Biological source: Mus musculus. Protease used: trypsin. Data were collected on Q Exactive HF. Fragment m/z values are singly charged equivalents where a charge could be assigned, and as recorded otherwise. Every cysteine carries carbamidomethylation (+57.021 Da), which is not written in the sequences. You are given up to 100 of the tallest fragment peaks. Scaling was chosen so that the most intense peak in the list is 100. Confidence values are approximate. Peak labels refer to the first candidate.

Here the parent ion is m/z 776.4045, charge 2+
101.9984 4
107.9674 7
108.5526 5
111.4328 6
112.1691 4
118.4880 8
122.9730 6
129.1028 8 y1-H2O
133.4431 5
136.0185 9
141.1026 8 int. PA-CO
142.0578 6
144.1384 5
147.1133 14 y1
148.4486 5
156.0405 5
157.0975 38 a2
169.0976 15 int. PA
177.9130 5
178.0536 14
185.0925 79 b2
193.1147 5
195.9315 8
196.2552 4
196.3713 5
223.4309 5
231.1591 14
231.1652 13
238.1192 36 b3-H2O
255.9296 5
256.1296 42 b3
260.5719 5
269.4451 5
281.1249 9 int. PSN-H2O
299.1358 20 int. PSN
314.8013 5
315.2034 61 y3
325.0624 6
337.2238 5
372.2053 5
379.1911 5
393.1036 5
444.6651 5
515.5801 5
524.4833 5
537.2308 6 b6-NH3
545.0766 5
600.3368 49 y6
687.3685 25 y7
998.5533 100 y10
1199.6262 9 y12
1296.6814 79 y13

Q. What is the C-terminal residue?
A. The residue is lysine (K).

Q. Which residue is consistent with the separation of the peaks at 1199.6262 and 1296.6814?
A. The two peaks differ by 97.0552; this matches proline (P), residue mass 97.0528.

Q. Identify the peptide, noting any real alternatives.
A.
  SPAPSNPTLSPSTPAK (confidence 99%)